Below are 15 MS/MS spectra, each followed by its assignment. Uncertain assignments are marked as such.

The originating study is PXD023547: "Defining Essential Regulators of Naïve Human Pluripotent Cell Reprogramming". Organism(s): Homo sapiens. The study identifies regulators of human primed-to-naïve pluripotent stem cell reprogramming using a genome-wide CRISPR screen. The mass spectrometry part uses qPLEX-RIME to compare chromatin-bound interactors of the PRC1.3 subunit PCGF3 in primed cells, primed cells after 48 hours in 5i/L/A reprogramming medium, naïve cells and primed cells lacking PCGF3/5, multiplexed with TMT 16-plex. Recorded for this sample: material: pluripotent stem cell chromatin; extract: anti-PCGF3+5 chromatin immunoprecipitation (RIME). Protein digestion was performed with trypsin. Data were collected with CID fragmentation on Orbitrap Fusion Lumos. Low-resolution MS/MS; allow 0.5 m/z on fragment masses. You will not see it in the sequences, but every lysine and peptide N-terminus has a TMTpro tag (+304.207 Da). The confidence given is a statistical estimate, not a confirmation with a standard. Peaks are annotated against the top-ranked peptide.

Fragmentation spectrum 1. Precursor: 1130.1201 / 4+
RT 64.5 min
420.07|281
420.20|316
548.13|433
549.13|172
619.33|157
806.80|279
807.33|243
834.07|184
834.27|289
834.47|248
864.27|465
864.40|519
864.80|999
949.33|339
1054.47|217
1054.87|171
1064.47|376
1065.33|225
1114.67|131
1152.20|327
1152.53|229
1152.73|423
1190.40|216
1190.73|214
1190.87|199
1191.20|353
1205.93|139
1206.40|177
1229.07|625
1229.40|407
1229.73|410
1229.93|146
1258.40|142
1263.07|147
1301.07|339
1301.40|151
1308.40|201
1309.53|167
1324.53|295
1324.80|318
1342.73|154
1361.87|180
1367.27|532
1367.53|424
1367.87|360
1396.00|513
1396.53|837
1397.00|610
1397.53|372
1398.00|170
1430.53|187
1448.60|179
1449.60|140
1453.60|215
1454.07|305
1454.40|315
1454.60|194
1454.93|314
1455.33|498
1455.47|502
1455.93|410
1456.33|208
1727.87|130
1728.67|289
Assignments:
548.13  y2 +PK
619.33  y3 +A
834.27  y5 +SQ
949.33  y6 +D
1396.00  y21 2+
1453.60  y22 2+ +D
420.20  b1 +N[Deamidated]
806.80  b9 2+
864.80  b10 2+ +D
1064.47  b14 2+
1206.40  b17 2+ +ANV
1263.07  b18 2+ +L
1455.47  b22 2+
1114.67  b23 3+ +K
1190.40  b25 3+ +LN
1727.87  b10 or b24 2+
549.13  y2 isotope
Possible sequences:
1) N[Deamidated]GFIQSLKDDPSQSANVLGEAQKLNDSQAPK: 50%
2) NGFIQSLKDDPSQSANVLGEAQKLN[Deamidated]DSQAPK: 20%
3) something unlisted: 30%

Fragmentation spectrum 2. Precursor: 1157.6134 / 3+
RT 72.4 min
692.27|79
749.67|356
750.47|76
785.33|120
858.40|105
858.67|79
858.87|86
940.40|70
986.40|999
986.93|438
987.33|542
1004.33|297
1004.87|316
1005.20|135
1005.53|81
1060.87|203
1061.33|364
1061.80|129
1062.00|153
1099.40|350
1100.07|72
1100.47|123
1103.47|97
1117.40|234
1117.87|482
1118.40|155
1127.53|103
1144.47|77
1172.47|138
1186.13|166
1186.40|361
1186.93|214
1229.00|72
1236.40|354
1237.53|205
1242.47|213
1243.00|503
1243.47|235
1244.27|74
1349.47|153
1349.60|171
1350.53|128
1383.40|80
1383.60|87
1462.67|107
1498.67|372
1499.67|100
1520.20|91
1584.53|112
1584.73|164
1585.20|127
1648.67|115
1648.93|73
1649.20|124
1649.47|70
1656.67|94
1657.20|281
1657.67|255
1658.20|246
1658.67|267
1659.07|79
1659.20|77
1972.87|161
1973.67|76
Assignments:
986.40  y8
1099.40  y9 +L
1236.40  y10 +H
1349.60  y11 +L
1462.67  y12 +I
1972.87  y16
986.93  y16 2+
1172.47  y19 2+ +QQN[Deamidated]
1127.53  b4
1383.60  b6 +QQ
692.27  b6 2+
1498.67  b7 +N[Deamidated]
749.67  b7 2+
785.33  b8 2+ +A
858.87  b9 2+ +F
940.40  b10 2+ +Y
1004.87  b11 2+ +E
1061.33  b12 2+ +I
1117.87  b13 2+ +L
1186.40  b14 2+ +H
1243.00  b15 2+ +L
1520.20  b20 2+
1584.73  b21 2+ +E
1649.20  b22 2+ +Q
1237.53  y10 isotope
1350.53  y11 isotope
1499.67  b7 isotope
1973.67  y16 isotope
Possible sequences:
1) FNKEQQN[Deamidated]AFYEILHLPNLTEEQR: 95%

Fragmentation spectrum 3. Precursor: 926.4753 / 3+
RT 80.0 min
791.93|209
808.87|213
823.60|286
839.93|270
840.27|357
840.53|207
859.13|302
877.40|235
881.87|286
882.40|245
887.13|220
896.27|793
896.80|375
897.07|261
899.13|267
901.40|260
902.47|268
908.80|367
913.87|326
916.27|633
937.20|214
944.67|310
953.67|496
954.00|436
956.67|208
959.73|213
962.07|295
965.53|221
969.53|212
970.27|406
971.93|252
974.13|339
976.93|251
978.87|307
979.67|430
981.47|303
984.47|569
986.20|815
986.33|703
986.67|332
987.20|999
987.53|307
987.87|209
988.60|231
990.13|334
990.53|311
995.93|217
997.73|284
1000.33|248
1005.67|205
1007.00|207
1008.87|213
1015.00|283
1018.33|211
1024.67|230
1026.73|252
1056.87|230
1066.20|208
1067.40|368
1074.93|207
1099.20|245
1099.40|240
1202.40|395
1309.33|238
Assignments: nothing assigned
Possible sequences: unknown

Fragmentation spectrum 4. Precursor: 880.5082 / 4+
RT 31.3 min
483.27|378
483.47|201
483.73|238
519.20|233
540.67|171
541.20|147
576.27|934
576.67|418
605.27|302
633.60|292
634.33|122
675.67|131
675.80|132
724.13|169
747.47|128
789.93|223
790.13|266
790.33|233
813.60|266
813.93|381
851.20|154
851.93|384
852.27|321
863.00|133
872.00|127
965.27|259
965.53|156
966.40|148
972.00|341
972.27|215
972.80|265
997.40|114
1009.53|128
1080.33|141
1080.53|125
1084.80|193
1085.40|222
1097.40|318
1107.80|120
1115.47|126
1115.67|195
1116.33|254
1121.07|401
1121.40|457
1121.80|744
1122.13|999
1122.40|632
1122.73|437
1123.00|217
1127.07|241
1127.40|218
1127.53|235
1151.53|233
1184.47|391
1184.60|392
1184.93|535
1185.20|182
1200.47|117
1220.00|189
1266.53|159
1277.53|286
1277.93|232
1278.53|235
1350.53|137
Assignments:
605.27  y3 +PGK
1085.40  y11 2+
1121.07  y12 2+ +A
1184.93  y13 2+ +Q
813.93  y14 3+ +A
1277.93  y15 2+ +D
852.27  y15 3+
965.53  b3 +KLN[Deamidated]
483.27  b3 2+
1080.53  b4 +D
1151.53  b5 +A
576.27  b5 2+
675.80  b7 2+ +QA
1127.07  b12 2+
Possible sequences:
1) KLN[Deamidated]DAQAPKEEDNN[Deamidated]KPGK: 75%
2) KLN[Deamidated]DAQAPKEEDN[Deamidated]NKPGK: 15%

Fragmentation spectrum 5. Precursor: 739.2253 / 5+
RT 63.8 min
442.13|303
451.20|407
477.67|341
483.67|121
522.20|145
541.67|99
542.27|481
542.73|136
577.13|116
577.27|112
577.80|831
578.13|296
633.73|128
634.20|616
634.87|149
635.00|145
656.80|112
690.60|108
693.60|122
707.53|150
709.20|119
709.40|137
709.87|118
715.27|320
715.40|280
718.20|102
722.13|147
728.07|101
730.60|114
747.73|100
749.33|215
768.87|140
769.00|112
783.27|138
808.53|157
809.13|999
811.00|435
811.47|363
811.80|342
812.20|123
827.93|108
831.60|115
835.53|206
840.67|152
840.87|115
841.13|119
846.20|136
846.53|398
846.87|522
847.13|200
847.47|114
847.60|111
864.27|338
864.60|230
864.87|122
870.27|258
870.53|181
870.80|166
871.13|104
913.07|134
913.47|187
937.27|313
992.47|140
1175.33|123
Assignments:
451.20  y1 +K
542.27  y4 2+ +EAK
577.80  y5 2+ +A
864.60  b10 2+
913.07  b11 2+ +P
Possible sequences:
1) N[Deamidated]GFIQSLKDDPSQSANLLAEAKK: 85%
2) NGFIQ[Deamidated]SLKDDPSQSANLLAEAKK: 5%

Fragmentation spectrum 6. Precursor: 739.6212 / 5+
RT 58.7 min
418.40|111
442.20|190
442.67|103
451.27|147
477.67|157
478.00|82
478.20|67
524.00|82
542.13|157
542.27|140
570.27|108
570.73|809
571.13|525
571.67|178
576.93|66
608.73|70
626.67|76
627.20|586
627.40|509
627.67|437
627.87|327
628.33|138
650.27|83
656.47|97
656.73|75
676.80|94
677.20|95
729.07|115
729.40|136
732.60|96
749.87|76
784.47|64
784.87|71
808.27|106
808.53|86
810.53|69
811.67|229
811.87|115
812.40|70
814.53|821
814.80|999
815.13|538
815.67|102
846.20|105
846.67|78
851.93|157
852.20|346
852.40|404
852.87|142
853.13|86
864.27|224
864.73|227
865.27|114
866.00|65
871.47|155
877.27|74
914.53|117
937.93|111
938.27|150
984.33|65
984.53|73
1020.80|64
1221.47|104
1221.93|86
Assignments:
451.27  y1 +K
478.00  y3 2+ +AK
571.13  y5 2+ +GE
627.40  y6 2+ +L
677.20  y7 2+ +V
784.47  y9 2+ +TN
984.53  y13 2+
656.73  y13 3+
877.27  y16 3+ +KDD
864.73  b10 2+
1020.80  b13 2+ +PSQ
1221.47  b17 2+
Possible sequences:
1) N[Deamidated]GFIQSLKDDPSQSTNVLGEAKK: 80%
2) NGFIQ[Deamidated]SLKDDPSQSTNVLGEAKK: 10%
3) NGFIQSLKDDPSQSTN[Deamidated]VLGEAKK: 5%

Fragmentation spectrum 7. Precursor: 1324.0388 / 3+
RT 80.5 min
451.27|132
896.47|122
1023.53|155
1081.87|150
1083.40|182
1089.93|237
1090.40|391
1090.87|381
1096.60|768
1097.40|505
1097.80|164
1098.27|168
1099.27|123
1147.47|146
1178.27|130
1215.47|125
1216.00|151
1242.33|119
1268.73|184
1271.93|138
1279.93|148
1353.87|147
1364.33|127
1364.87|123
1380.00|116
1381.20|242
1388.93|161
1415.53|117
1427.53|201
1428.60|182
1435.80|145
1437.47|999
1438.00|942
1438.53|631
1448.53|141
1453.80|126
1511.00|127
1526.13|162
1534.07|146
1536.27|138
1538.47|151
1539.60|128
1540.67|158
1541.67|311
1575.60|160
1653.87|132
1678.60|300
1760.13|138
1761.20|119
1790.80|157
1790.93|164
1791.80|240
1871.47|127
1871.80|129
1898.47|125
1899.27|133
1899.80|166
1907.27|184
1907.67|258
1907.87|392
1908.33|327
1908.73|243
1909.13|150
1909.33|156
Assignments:
451.27  y1 +K
1096.60  y7
1090.40  y16 2+
1215.47  y18 2+ +HL
1271.93  y19 2+ +L
1427.53  b9
1540.67  b10 +L
1790.93  b12 +HL
1380.00  b20 2+
1437.47  b21 2+ +N[Deamidated]
1760.13  b27 2+
1428.60  b9 isotope
Possible sequences:
1) EQQNAFYEILHLPNLTEEQRN[Deamidated]GFIQSLK as its M+1 isotope: 40%
2) EQQN[Deamidated]AFYEILHLPNLTEEQRN[Deamidated]GFIQSLK: 10%
3) EQ[Deamidated]QNAFYEILHLPNLTEEQRN[Deamidated]GFIQSLK: 5%
4) EQQ[Deamidated]NAFYEILHLPNLTEEQRN[Deamidated]GFIQSLK: 5%
5) something unlisted: 40%

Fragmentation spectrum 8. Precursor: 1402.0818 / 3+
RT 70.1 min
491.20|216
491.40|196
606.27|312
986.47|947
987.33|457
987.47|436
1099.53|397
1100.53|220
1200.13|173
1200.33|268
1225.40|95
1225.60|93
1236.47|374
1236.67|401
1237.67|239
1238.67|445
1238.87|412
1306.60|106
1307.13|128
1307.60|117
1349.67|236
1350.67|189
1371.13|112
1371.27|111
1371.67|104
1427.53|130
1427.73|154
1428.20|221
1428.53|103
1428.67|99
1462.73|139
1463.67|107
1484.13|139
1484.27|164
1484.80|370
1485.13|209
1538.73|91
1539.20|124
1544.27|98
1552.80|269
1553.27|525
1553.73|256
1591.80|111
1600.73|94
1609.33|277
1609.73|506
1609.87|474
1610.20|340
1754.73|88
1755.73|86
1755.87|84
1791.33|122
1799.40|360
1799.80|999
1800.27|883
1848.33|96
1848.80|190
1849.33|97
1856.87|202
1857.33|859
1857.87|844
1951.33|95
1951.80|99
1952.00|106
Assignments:
986.47  y8
1099.53  y9 +L
1349.67  y11 +LH
1462.73  y12 +I
1591.80  y13 +E
1754.73  y14 +Y
1799.80  y24 2+
1200.33  y24 3+
1857.33  y25 2+ +N[Deamidated]
1238.67  y25 3+
491.20  b2 +AD
606.27  b3 +N[Deamidated]
1225.40  b13 2+
1307.13  b14 2+ +Y
1371.13  b15 2+ +E
1428.20  b16 2+ +I
1484.80  b17 2+ +L
1553.27  b18 2+ +H
1609.73  b19 2+ +L
1951.33  b25 2+
1236.47  y10 or y20 2+
1544.27  b18-NH3 2+ or b18-H2O 2+
987.33  y8 isotope
1100.53  y9 isotope
1350.67  y11 isotope
1463.67  y12 isotope
1755.73  y14 isotope
Possible sequences:
1) ADN[Deamidated]KFNKEQQNAFYEILHLPNLTEEQR as its M+1 isotope: 65%
2) ADN[Deamidated]KFNKEQQN[Deamidated]AFYEILHLPNLTEEQR: 5%
3) something unlisted: 30%

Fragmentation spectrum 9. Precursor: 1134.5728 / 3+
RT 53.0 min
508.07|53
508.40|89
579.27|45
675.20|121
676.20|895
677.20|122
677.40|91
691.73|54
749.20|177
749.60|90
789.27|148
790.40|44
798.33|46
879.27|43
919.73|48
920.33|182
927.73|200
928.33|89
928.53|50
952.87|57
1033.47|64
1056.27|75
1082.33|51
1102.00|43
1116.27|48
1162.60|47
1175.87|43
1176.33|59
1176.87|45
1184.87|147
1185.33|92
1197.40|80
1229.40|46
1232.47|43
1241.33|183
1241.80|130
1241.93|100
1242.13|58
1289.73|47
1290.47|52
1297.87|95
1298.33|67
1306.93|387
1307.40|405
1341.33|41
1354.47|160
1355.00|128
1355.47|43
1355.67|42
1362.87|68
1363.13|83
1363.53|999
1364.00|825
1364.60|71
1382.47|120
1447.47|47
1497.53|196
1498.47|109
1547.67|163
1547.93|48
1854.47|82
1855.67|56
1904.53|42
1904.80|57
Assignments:
508.07  y2 +GK
579.27  y3 +A
676.20  y4 +P
789.27  y5 +I
920.33  y6 +M
1033.47  y7 +I
1162.60  y8 +E
1290.47  y9 +Q
1547.67  y12 +GTV
1904.80  y16
952.87  y16 2+
1229.40  y21 2+
798.33  b6
1082.33  b8 +FH
1197.40  b9 +D
1382.47  b11 +NA
691.73  b11 2+
1497.53  b12 +N[Deamidated]
749.20  b12 2+
927.73  b16 2+
1056.27  b19 2+ +GTV
1184.87  b21 2+ +QE
1241.33  b22 2+ +I
1307.40  b23 2+ +M
1363.53  b24 2+ +I
1447.47  b26 2+ +PA
1175.87  b21-H2O 2+
1232.47  b22-H2O 2+
1297.87  b23-H2O 2+
1354.47  a11 or b24-H2O 2+
677.20  y4 isotope
790.40  y5 isotope
1498.47  b12 isotope
Possible sequences:
1) GGPPGQFHDNAN[Deamidated]GGQN[Deamidated]GTVQEIMIPAGK: 85%
2) GGPPGQFHDNAN[Deamidated]GGQ[Deamidated]NGTVQEIMIPAGK: 5%

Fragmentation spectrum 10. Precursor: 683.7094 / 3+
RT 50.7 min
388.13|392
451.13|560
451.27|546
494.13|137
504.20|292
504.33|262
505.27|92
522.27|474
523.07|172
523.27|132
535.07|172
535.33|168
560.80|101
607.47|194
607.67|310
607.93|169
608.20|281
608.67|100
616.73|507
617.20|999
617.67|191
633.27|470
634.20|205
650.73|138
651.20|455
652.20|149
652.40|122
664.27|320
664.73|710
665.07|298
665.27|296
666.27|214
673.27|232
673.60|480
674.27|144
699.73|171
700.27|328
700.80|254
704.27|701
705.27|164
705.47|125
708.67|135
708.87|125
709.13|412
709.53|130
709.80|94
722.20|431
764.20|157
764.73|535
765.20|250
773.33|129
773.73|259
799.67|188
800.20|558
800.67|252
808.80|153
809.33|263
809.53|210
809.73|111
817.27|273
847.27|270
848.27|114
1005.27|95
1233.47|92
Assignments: nothing assigned
Possible sequences: not identified

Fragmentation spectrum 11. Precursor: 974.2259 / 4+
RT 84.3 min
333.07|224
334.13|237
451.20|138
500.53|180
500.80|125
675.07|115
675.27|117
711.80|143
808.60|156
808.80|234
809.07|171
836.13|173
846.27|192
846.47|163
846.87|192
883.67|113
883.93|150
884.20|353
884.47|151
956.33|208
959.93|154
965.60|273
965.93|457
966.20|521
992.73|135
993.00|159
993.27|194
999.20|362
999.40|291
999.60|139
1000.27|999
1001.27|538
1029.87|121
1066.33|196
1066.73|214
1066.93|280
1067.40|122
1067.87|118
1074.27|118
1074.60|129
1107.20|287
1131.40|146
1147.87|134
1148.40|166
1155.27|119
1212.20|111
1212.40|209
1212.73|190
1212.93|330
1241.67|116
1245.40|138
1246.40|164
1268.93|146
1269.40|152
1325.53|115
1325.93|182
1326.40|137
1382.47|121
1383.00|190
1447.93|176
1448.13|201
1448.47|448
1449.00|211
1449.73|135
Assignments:
675.27  y5
1000.27  y8 +PN[Deamidated]L
500.80  y8 2+
1131.40  y9 +M
1245.40  y10 +N
956.33  y15 2+
1241.67  y20 2+
836.13  b9 2+
992.73  b12 2+ +QNA
1066.33  b13 2+ +F
1147.87  b14 2+ +Y
1212.40  b15 2+ +E
1268.93  b16 2+ +I
1325.53  b17 2+ +L
1382.47  b18 2+ +N
1448.13  b19 2+ +M
1001.27  y8 isotope
Possible sequences:
1) ADNNFNKEQ[Deamidated]QNAFYEILNMPN[Deamidated]LNEEQR: 10%
2) ADNNFNKEQQN[Deamidated]AFYEILNMPN[Deamidated]LNEEQR: 5%
3) ADN[Deamidated]NFNKEQQNAFYEILNMPN[Deamidated]LNEEQR: 5%
4) ADNN[Deamidated]FNKEQQNAFYEILNMPN[Deamidated]LNEEQR: 5%
5) something unlisted: 75%

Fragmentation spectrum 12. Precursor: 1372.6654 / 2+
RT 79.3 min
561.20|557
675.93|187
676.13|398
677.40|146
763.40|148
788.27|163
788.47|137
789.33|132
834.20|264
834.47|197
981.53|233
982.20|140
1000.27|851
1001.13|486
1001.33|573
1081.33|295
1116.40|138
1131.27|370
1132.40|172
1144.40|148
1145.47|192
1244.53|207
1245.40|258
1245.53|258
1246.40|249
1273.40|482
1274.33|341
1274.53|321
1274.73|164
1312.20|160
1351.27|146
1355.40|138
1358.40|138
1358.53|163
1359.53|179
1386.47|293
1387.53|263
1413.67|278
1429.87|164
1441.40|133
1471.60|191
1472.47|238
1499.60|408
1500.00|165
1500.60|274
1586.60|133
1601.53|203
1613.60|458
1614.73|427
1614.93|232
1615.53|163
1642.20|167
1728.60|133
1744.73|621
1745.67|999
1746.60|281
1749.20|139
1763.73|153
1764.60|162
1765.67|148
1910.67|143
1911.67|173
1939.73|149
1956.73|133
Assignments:
561.20  y4
788.27  y6 +LN
1000.27  y8 +PN[Deamidated]
1131.27  y9 +M
1245.40  y10 +N
1358.40  y11 +L
1471.60  y12 +I
1763.73  y14 +YE
1910.67  y15 +F
676.13  b3 +DQQ
834.20  b5 +SA
1144.40  b7 +FY
1273.40  b8 +E
1386.47  b9 +I
1499.60  b10 +L
1613.60  b11 +N
1744.73  b12 +M
1956.73  b14 +PN[Deamidated]
1939.73  b14-NH3
1116.40  a7
982.20  y8-H2O or y16-H2O 2+
1001.13  y8 isotope
1132.40  y9 isotope
1274.33  b8 isotope
1387.53  b9 isotope
1614.73  b11 isotope
1764.60  y14 isotope
1911.67  y15 isotope
Possible sequences:
1) DQQSAFYEILNMPN[Deamidated]LNEEQR: 70%
2) DQQSAFYEILNMPNLN[Deamidated]EEQR: 25%

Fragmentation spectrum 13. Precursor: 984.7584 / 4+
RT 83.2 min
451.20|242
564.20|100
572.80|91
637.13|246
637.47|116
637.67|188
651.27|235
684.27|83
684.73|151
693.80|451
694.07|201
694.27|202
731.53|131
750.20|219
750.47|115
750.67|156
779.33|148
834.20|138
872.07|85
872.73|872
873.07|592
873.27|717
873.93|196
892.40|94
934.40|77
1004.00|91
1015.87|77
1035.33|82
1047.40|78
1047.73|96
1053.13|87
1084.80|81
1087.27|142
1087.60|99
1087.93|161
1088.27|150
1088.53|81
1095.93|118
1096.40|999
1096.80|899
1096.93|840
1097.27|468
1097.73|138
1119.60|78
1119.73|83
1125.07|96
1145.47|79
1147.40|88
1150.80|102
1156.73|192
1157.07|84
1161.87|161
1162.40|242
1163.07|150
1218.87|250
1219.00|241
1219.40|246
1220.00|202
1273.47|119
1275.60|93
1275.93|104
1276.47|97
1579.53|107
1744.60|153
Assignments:
451.20  y1 +K
564.20  y2 +L
651.27  y3 +S
779.33  y4 +Q
892.40  y5 +I
684.27  y9 2+
934.40  y13 2+
1096.93  y16 2+ +PNL
731.53  y16 3+
1162.40  y17 2+ +M
1218.87  y18 2+ +N
1275.60  y19 2+ +L
834.20  b5
1273.47  b8 +FYE
693.80  b9 2+ +I
1744.60  b12 +LNM
872.73  b12 2+
1156.73  b17 2+
1579.53  b24 2+
1087.60  y25 3+ or y16-H2O 2+
Possible sequences:
1) DQQSAFYEILNMPNLNEEQRN[Deamidated]GFIQSLK: 75%
2) DQQSAFYEILNMPNLN[Deamidated]EEQRNGFIQSLK: 10%
3) DQQSAFYEILNMPN[Deamidated]LNEEQRNGFIQSLK: 5%

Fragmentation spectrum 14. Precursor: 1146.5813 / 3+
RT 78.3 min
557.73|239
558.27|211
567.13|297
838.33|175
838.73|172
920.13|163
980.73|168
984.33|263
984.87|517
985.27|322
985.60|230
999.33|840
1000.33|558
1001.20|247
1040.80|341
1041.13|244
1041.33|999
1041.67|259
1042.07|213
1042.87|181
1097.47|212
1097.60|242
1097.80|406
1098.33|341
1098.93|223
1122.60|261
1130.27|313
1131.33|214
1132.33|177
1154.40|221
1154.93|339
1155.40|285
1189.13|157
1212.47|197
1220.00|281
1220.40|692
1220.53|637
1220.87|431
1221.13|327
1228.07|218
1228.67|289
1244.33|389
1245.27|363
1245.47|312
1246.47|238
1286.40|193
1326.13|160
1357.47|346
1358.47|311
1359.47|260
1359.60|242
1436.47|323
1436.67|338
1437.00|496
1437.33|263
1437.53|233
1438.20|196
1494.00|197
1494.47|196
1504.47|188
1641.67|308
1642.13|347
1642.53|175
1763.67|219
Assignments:
999.33  y8
1130.27  y9 +M
1244.33  y10 +N
1357.47  y11 +L
1098.33  y18 2+
1436.67  y21 2+ +KDQ
1494.00  y22 2+ +N[Deamidated]
567.13  b2 +FN[Deamidated]
557.73  b4 2+ +KD
838.33  b9 2+
920.13  b10 2+ +Y
984.87  b11 2+ +E
1041.33  b12 2+ +I
1097.60  b13 2+ +L
1154.93  b14 2+ +N
1326.13  b17 2+ +MPN
1220.00  y20 2+ or b15 2+
1000.33  y8 isotope
1131.33  y9 isotope
1245.27  y10 isotope
1358.47  y11 isotope
Possible sequences:
1) FN[Deamidated]KDQQSAFYEILNMPNLNEEQR: 55%
2) FNKDQQ[Deamidated]SAFYEILNMPNLNEEQR: 15%
3) FNKDQ[Deamidated]QSAFYEILNMPNLNEEQR: 15%

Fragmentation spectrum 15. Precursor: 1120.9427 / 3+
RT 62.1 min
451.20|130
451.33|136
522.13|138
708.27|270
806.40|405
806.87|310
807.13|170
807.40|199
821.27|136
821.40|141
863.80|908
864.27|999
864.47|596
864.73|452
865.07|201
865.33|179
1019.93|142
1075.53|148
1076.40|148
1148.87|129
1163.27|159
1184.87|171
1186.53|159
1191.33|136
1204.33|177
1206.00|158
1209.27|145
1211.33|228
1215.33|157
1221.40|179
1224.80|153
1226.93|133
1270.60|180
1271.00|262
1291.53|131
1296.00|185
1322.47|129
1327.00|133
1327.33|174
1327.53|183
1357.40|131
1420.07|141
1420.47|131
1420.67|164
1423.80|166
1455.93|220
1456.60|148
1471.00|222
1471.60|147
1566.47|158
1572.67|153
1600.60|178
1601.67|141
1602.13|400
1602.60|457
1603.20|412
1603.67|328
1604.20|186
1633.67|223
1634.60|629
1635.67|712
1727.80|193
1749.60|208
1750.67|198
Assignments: nothing assigned
Possible sequences: unidentified